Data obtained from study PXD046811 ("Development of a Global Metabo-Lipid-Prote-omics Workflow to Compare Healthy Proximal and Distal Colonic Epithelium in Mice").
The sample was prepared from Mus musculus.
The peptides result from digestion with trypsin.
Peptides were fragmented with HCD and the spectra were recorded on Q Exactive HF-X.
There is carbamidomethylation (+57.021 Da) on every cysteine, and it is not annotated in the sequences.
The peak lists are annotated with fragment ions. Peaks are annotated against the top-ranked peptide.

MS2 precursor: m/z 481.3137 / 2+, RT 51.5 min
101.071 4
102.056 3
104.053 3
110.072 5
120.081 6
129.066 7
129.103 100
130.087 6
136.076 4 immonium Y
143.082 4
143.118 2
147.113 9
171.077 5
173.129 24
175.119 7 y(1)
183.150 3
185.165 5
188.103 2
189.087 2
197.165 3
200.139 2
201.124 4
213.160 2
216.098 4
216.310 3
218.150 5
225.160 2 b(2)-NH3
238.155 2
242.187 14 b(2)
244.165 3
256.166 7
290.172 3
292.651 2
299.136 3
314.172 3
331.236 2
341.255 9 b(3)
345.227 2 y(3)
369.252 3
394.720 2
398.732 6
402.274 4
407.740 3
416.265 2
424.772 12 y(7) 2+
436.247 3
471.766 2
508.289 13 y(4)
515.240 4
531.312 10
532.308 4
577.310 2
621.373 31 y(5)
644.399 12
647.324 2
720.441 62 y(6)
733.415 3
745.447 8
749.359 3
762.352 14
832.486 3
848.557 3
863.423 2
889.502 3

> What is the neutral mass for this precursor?
Computed: 960.613 Da. Method: (m/z − 1.00728) × 2.

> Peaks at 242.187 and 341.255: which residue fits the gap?
The gap amounts to 99.068; the matching residue is valine (V) at residue mass 99.068.

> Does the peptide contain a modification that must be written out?
Negative.

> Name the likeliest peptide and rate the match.
  IKVIYVAR, probability 0.99

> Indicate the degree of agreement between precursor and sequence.
The mass error is +0.8 ppm, as the calculated m/z is 481.3133.

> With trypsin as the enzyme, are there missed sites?
After K2; 1 in total.

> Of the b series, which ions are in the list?
b2 and b3.

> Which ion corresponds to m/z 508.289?
You are looking at y(4) at m/z 508.289, which corresponds to the last 4 residues (YVAR), charge 1+.